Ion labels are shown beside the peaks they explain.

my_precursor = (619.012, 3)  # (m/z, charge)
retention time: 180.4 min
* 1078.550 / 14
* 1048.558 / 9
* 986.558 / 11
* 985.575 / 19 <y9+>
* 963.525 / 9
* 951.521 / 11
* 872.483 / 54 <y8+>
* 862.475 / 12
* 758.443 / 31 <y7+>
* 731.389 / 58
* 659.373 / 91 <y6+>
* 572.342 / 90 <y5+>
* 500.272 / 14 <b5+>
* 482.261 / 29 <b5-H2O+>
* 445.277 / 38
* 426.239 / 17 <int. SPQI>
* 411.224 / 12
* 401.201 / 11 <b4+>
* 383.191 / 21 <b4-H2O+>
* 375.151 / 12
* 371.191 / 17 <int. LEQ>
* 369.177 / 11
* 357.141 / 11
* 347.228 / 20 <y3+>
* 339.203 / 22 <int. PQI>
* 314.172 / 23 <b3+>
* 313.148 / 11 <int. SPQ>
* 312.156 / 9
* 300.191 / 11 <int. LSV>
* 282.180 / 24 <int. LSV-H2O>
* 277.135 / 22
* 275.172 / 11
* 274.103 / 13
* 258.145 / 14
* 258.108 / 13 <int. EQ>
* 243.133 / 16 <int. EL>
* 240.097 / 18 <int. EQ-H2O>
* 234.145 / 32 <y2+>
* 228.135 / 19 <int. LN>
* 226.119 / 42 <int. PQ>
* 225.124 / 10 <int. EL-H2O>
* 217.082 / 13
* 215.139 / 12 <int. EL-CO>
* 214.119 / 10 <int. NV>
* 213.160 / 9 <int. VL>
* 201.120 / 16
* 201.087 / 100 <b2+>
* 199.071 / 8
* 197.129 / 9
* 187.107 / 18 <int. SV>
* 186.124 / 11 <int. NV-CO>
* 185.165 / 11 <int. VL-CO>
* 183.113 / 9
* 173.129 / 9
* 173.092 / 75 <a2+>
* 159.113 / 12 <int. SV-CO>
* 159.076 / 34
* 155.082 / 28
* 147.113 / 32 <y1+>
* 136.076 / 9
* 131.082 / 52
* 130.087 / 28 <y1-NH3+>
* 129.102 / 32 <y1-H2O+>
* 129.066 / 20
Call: AELSVLEQLNVSPQISK
Confidence: near certain
Next best: none close
Chemical formula: C81H139N21O28
Monoisotopic mass: 1854.0098 Da
Bonds covered: 12 of 16
Protein match: tRNA (guanine(37)-N(1))-methyltransferase (TRMT5, Q32P41)
Neutral mass: 1854.014 Da

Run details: The origin of the sample is Homo sapiens. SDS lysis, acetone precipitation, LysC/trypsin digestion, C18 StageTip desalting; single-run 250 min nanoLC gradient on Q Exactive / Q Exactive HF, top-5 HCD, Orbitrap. Protease for the digest: trypsin. The experiment used HCD for fragmentation.